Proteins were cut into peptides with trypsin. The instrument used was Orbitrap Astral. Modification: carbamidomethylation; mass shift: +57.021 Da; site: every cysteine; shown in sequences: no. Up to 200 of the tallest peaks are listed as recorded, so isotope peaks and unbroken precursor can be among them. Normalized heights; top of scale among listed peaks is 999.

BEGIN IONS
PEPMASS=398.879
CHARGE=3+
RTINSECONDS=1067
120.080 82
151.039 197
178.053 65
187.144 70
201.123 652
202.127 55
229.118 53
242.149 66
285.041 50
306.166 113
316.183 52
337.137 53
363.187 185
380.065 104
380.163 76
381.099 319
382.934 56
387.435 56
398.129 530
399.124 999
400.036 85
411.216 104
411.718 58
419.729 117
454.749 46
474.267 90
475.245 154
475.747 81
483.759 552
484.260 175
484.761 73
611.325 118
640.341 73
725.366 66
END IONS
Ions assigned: 201.12 -> a2, 483.76 -> y9^2, 363.19 -> y6^2, 484.26 -> y9^2 iso1, 475.25 -> y9-NH3^2, 611.33 -> y5, 419.73 -> y7^2, 306.17 -> y5^2, 411.22 -> y7-NH3^2, 474.27 -> y4, 475.75 -> y9-NH3^2 iso1, 484.76 -> y9^2 iso2, 242.15 -> internal-IGA, 725.37 -> y6, 411.72 -> y7-NH3^2 iso1, 202.13 -> a2 iso1, 229.12 -> b2
Suggested sequence: DIGAINHGLER (0.99)
Modified residues: none
Elemental formula: C50H83N17O17
Share of listed intensity explained: 48%
Neutral mass: 1193.615 Da